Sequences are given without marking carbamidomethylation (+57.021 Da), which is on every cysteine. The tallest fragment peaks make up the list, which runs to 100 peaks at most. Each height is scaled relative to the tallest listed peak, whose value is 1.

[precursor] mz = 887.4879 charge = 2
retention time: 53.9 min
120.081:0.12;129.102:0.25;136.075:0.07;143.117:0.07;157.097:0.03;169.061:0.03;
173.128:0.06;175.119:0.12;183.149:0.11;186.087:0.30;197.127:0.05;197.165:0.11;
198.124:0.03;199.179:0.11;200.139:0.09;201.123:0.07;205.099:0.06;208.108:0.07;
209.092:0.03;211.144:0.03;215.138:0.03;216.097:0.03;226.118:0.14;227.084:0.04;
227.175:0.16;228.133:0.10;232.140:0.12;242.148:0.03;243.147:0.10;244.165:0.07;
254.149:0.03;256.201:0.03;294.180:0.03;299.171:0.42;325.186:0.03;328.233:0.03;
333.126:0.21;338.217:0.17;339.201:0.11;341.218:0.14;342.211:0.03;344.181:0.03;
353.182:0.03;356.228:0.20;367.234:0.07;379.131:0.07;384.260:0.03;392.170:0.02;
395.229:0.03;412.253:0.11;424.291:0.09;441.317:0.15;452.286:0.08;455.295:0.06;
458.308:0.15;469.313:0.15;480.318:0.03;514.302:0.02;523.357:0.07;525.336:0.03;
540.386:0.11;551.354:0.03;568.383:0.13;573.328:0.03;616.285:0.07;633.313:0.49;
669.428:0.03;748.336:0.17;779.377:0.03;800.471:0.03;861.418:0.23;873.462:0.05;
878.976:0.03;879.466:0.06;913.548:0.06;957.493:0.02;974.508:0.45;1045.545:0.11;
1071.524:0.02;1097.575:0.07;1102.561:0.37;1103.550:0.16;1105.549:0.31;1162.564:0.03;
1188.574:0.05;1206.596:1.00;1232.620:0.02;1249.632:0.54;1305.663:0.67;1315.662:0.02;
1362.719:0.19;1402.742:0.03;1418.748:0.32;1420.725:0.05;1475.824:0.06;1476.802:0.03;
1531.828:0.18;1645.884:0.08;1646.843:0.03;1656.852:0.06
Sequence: KNLLVTMLIDQLCGR (99%)
Mods: only the fixed ones
Elemental formula: C76H136N22O22S2
Theoretical neutral mass: 1772.9641 Da
Precursor error: -1.6 ppm
Explained intensity: 57%
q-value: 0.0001
From protein: Acetyl-CoA carboxylase 1 (ACACA, Q13085)
Residues whose order the peaks leave open: Q11-L12
Assignments: 173.128 [int VT-CO], 175.119 [y1], 199.179 [int LL-CO], 200.139 [int NL-CO], 201.123 [int VT], 226.118 [b2-NH3], 227.175 [int LL], 228.133 [int NL], 232.140 [y2], 242.148 [int QL], 243.147 [b2], 328.233 [a3], 338.217 [b3-H2O], 339.201 [b3-NH3], 341.218 [int NLL], 356.228 [b3], 392.170 [y3], 441.317 [a4], 452.286 [b4-NH3], 469.313 [b4], 540.386 [a5], 551.354 [b5-NH3], 568.383 [b5], 616.285 [y5-NH3], 633.313 [y5], 669.428 [b6], 748.336 [y6], 800.471 [b7], 861.418 [y7], 878.976 [p-NH3++], 913.548 [b8], 974.508 [y8], 1105.549 [y9], 1188.574 [y10-H2O], 1206.596 [y10], 1305.663 [y11], 1418.748 [y12], 1531.828 [y13], 1645.884 [y14]

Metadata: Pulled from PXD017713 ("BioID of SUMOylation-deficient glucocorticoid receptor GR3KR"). The analysed material came from Homo sapiens. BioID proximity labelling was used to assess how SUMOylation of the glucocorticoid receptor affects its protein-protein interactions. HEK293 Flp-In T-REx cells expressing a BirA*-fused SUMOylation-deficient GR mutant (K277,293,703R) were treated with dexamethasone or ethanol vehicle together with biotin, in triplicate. Recorded for this sample: strain: Flp-In 293 T-REx; material: cells; genotype: BirA*-GR3KR SUMOylation-deficient glucocorticoid receptor (K277,293,703R), tetracycline-inducible; treatment: dexamethasone; time: 6 h; extract: Strep-Tactin biotin pull-down. Proteolytic enzyme: trypsin. The instrument was LTQ Orbitrap Elite, and the fragmentation method was HCD.